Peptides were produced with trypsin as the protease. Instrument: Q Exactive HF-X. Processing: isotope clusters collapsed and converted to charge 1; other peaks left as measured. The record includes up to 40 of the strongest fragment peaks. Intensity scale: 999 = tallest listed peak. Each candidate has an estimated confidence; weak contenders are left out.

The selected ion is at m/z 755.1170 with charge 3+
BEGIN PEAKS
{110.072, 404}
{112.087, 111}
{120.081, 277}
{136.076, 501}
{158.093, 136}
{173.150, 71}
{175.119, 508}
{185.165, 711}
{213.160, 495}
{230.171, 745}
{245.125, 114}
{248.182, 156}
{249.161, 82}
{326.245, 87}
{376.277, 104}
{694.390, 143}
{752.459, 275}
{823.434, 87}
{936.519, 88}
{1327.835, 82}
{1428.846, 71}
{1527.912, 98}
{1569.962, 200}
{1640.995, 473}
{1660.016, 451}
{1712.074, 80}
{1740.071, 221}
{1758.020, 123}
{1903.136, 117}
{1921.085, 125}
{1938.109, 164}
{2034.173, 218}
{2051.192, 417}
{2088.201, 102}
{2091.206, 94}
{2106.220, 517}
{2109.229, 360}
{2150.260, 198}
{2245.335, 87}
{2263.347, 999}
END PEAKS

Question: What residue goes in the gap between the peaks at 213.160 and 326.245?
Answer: The residue matching the gap of 113.085 is leucine or isoleucine (L/I), residue mass 113.084.

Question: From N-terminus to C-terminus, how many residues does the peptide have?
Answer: 17 residues.

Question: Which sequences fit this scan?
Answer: LVLYDRPLK(+229.16)IEAVYVSR (confidence 99%)

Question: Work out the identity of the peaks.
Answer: 112.087 immonium R-NH3, 136.076 immonium Y, 158.093 y1-NH3, 175.119 y1, 185.165 a2, 213.160 b2, 230.171 cleaved tag, 245.125 y2-NH3, 326.245 b3, 694.390 y6, 752.459 y11 2+, 823.434 y7, 936.519 y8, 1327.835 b9, 1569.962 b11, 1640.995 b12, 1660.016 y12, 1712.074 a13, 1740.071 b13, 1758.020 y13-NH3, 1903.136 b14, 1921.085 y14-NH3, 1938.109 y14, 2034.173 y15-NH3, 2051.192 y15, 2150.260 y16, 2263.347 parent